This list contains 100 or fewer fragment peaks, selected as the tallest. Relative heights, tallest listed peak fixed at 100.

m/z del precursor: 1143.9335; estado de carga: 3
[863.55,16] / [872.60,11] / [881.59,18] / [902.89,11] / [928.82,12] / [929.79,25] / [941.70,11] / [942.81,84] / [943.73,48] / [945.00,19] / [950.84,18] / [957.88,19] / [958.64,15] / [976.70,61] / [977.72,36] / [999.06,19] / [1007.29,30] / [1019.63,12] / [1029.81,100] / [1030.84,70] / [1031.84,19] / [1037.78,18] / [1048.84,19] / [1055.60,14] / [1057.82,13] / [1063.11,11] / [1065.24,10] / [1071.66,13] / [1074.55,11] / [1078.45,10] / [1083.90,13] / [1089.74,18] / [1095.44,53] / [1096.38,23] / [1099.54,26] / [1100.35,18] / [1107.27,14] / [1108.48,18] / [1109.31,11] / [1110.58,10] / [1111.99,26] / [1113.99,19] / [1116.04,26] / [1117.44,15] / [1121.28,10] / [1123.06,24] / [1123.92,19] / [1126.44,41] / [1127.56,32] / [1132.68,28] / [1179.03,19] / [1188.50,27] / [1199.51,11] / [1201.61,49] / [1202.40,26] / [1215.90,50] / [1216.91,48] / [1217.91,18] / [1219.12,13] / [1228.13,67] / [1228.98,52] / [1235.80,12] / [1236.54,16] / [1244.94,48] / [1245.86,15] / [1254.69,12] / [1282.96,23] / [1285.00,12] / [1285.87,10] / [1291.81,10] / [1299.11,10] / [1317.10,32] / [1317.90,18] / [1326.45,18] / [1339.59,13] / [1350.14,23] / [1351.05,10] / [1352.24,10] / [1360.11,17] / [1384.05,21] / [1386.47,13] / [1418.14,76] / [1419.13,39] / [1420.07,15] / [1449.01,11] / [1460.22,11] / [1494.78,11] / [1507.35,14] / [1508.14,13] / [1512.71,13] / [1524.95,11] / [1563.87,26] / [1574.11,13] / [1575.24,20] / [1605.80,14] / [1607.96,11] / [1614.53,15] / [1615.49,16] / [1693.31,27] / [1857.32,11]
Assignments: y_10 at 942.81; y_11 +S at 1029.81; y_12 +W at 1215.90; y_13 +T at 1317.10; y_14 +T at 1418.14; y_16 +GV at 1574.11; y_22^2 at 1123.06; y_24^2 +PL at 1228.13; b_7 at 863.55; b_8 +L at 976.70; b_17^2 at 957.88; b_18^2 +V at 1007.29; b_19^2 +T at 1057.82; b_20^2 +T at 1108.48; b_22^2 +WS at 1244.94; b_24^2 +PL at 1350.14; b_15^2 or y_18^2 at 872.60; y_10 13C at 943.73; b_8 13C at 977.72; y_11 13C at 1030.84; y_12 13C at 1216.91; y_14 13C at 1419.13
Shortlist:
  DKVEVEYLPLYSSYGIGVTTWSPLASGVLTGK [90%]
Modified residues: none
Calculated monoisotopic mass: 3428.7755 Da
Precursor error: +0.9 ppm
Intensity explained: 40%
Bonds covered: 11 of 31
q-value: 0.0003
From protein: Probable voltage-gated potassium channel subunit beta (SELMODRAFT_231617, D8RAQ6)
Measured neutral mass: 3428.779 Da

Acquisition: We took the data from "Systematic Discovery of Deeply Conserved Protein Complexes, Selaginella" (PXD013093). The sample is from Selaginella moellendorffii. Sample conditions: run type: fraction series; material: green tissue; extract: native protein extract, size exclusion chromatography; fraction: SEC fraction 30. The sample was digested using trypsin. Instrument: Orbitrap Fusion Lumos. Fragment m/z values are accurate only to about 0.5.